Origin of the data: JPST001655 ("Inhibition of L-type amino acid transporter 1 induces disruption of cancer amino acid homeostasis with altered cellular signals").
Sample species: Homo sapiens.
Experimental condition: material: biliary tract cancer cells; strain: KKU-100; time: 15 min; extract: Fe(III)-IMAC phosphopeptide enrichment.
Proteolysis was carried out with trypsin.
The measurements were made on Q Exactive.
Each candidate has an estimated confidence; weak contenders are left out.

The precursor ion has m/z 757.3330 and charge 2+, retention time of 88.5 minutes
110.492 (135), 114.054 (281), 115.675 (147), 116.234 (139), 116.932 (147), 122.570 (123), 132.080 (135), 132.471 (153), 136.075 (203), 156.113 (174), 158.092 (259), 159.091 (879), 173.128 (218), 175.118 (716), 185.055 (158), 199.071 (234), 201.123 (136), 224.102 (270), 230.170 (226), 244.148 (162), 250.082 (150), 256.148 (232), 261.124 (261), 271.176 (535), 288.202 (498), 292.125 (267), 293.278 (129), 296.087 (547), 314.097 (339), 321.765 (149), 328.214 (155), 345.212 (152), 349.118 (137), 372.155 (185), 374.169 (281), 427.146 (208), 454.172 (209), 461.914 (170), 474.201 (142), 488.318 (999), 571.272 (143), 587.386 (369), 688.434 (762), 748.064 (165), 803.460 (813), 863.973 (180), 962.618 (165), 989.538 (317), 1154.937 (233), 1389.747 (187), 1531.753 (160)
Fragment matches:
488.318 → y4
159.091 → Imm-W
803.460 → y7
688.434 → y6
175.118 → y1
271.176 → y2-NH3
288.202 → y2
587.386 → y5
989.538 → y8
114.054 → b1
158.092 → y1-NH3
173.128 → TV-CO internal
427.146 → b4-H3PO4
201.123 → TV internal
Likeliest peptide: (+42.01)-AES(+79.97)DWDTVTVLR (secure)
Error: +1.1 ppm; Intensity explained: 49%; Bonds covered: 8 of 11; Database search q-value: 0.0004; Protein's organism: Homo sapiens; Neutral mass: 1512.651 Da; Order taken from the database: E2-D4, T9-V10